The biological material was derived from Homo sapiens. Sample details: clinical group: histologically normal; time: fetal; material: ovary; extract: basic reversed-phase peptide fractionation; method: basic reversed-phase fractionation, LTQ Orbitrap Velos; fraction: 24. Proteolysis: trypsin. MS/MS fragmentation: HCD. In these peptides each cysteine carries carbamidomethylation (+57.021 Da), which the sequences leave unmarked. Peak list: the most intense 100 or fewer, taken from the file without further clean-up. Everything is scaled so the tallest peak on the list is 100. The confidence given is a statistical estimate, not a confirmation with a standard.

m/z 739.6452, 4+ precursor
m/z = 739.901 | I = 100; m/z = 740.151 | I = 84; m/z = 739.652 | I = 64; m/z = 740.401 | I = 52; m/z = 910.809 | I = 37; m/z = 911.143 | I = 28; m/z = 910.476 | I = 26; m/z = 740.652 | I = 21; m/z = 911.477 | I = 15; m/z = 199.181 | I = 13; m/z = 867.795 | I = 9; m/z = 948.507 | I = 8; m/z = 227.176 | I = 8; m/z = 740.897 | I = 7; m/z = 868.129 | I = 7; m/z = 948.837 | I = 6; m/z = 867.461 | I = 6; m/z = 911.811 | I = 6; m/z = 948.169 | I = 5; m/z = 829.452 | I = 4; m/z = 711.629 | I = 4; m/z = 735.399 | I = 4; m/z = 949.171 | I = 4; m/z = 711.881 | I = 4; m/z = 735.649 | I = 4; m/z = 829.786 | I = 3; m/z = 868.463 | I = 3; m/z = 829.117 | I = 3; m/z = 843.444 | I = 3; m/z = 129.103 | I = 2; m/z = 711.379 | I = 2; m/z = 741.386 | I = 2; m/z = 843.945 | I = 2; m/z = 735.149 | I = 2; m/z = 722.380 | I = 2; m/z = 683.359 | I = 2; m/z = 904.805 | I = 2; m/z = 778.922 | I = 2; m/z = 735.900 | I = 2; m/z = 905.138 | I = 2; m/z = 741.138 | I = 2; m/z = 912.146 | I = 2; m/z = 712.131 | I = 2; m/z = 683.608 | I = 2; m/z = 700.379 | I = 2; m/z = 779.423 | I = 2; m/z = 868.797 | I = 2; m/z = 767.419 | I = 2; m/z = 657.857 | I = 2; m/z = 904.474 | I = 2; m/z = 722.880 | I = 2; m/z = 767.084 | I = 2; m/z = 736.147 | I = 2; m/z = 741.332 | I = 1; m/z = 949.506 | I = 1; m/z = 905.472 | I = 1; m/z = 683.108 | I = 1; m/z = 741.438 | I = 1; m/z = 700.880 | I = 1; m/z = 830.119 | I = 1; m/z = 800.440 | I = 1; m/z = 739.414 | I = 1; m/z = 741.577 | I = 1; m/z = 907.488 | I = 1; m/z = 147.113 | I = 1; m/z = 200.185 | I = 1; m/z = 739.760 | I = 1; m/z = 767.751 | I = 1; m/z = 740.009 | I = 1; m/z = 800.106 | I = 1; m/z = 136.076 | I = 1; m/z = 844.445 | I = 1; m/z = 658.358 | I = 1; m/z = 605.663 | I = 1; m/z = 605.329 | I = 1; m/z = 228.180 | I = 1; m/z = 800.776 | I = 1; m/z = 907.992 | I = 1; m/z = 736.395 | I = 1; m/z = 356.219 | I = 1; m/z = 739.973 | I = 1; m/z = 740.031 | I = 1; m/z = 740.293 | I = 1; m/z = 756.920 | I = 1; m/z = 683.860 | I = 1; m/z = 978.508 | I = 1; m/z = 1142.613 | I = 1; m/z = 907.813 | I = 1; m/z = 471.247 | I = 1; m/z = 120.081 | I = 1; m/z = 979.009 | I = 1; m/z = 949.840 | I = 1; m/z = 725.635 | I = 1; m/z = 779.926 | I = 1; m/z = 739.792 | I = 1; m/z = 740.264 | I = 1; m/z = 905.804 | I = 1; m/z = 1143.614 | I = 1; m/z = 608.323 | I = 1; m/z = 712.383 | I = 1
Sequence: LLEDSVSRLEKEIEVLERGDSAPATAK
Confidence: near certain
Mods: none | Precursor error: -1.5 ppm | Share of listed intensity explained: 67% | From protein: Paralemmin-1 (PALM, O75781)
Peak assignments: y1-H2O = 129.103 | y1 = 147.113 | a2 = 199.181 | a2 M+1 = 200.185 | b2 = 227.176 | b2 M+1 = 228.180 | b3 = 356.219 | b4 = 471.247 | y17+++ = 605.329 | y17+++ M+1 = 605.663 | y12++ = 608.323 | y13++ = 657.857 | y13++ M+1 = 658.358 | y25++++ = 683.108 | y25++++ M+1 = 683.359 | y25++++ M+2 = 683.608 | y25++++ M+3 = 683.860 | b12++ = 700.379 | b12++ M+1 = 700.880 | y26++++ = 711.379 | y26++++ M+1 = 711.629 | y26++++ M+2 = 711.881 | y26++++ M+3 = 712.131 | y14++ = 722.380 | y14++ M+1 = 722.880 | parent-H2O++++ = 735.149 | parent-NH3++++ = 735.399 | parent-NH3++++ M+1 = 735.649 | parent-NH3++++ M+2 = 735.900 | parent-NH3++++ M+3 = 736.147 | parent++++ = 739.652 | parent++++ M+1 = 739.901 | b13++ = 756.920 | y21+++ = 767.084 | y21+++ M+1 = 767.419 | y21+++ M+2 = 767.751 | y15++ = 778.922 | y15++ M+1 = 779.423 | y15++ M+2 = 779.926 | y22+++ = 800.106 | y22+++ M+1 = 800.440 | y22+++ M+2 = 800.776 | y23+++ = 829.117 | y23+++ M+1 = 829.452 | y23+++ M+2 = 829.786 | y23+++ M+3 = 830.119 | y16++ = 843.444 | y16++ M+1 = 843.945 | y16++ M+2 = 844.445 | y24+++ = 867.461 | y24+++ M+1 = 867.795 | y24+++ M+2 = 868.129 | y24+++ M+3 = 868.463 | y17++ = 907.488 | y17++ M+1 = 907.992 | y25+++ = 910.476 | y25+++ M+1 = 910.809 | y25+++ M+2 = 911.143 | y25+++ M+3 = 911.477 | y26+++ = 948.169 | y26+++ M+1 = 948.507 | y26+++ M+2 = 948.837 | y26+++ M+3 = 949.171 | b10 = 1142.613 | b10 M+1 = 1143.614